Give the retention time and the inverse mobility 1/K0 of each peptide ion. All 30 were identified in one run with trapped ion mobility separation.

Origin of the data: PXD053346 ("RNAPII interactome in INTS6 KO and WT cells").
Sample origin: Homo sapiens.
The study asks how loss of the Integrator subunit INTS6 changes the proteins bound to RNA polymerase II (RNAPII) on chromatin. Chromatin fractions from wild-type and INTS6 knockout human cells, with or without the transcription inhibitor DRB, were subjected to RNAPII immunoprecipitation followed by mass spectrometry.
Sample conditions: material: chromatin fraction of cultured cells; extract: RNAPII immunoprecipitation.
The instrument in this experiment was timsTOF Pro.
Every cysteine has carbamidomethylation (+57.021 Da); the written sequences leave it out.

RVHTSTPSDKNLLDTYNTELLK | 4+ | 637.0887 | 23.3 min | 0.910
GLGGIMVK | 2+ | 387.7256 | 20.2 min | 0.731
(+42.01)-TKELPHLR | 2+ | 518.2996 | 23.8 min | 0.865
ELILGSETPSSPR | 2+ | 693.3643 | 21.9 min | 0.974
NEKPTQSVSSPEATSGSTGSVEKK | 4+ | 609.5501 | 8.5 min | 0.887
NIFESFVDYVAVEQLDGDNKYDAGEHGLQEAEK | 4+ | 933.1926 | 42.5 min | 1.088
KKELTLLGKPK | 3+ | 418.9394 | 10.2 min | 0.747
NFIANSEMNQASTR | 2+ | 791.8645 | 18.0 min | 0.996
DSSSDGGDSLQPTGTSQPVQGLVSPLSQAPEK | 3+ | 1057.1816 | 30.6 min | 1.009
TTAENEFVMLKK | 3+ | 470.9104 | 20.2 min | 0.733
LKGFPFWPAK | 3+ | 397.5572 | 31.7 min | 0.735
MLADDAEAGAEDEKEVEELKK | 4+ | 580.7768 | 20.1 min | 0.823
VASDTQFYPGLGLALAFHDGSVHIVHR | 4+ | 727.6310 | 36.0 min | 0.953
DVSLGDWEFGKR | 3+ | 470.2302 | 29.1 min | 0.753
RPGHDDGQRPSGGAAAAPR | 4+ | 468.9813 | 5.2 min | 0.796
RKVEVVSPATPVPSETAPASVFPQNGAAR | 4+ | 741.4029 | 23.4 min | 0.918
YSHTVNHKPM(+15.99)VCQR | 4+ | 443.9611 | 5.9 min | 0.756
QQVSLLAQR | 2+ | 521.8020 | 18.1 min | 0.856
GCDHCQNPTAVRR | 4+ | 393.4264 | 5.7 min | 0.702
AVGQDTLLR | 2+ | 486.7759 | 17.1 min | 0.839
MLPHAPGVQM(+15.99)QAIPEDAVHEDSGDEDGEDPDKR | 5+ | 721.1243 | 19.1 min | 0.931
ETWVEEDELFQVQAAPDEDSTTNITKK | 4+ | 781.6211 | 31.7 min | 0.973
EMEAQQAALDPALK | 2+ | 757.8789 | 21.6 min | 0.987
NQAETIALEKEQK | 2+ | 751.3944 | 12.6 min | 1.026
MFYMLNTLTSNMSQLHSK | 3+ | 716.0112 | 36.4 min | 0.910
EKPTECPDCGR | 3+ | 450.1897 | 5.4 min | 0.726
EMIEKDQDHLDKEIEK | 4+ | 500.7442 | 13.2 min | 0.760
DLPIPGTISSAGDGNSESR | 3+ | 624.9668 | 27.2 min | 0.848
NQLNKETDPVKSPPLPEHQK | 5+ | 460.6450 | 13.1 min | 0.774
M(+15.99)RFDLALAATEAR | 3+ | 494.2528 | 25.3 min | 0.797